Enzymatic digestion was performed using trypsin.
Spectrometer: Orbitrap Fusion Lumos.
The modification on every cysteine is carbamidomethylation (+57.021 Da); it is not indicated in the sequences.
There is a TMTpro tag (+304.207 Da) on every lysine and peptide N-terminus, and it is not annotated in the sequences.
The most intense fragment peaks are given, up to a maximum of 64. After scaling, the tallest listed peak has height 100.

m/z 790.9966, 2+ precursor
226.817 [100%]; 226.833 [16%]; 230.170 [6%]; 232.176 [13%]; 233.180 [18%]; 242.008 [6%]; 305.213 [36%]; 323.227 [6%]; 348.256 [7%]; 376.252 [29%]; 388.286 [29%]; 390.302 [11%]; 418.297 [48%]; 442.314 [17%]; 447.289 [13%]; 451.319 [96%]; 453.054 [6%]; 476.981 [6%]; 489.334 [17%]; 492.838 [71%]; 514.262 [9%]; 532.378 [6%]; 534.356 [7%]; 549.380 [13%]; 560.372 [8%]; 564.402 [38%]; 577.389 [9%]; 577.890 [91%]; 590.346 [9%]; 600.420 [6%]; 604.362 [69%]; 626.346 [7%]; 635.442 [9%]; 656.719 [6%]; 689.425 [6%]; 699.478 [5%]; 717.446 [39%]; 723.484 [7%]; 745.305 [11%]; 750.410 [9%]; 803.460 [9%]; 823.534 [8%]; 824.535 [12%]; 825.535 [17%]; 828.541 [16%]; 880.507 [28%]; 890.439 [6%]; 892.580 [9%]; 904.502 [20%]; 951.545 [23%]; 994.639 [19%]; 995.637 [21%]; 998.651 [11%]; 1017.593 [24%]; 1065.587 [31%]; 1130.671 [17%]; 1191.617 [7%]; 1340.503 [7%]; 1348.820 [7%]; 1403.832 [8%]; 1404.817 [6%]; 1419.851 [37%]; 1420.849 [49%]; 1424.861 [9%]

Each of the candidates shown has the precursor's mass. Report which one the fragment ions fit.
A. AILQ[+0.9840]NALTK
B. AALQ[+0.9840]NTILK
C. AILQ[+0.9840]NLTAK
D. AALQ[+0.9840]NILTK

Candidate B: AALQ[+0.9840]NTILK. Matches (b and y ions) = 4 for A, 11 for B, 4 for C and 8 for D.

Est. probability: 98%
Fragment ions: cleaved tag at 305.21; a1 at 348.26; b1 at 376.25; b2 at 447.29; y1 at 451.32; a3 at 532.38; b3 at 560.37; y2 at 564.40; b4 at 689.43; b5 at 803.46; y5 at 892.58; b6 at 904.50; b7 at 1017.59; b8 at 1130.67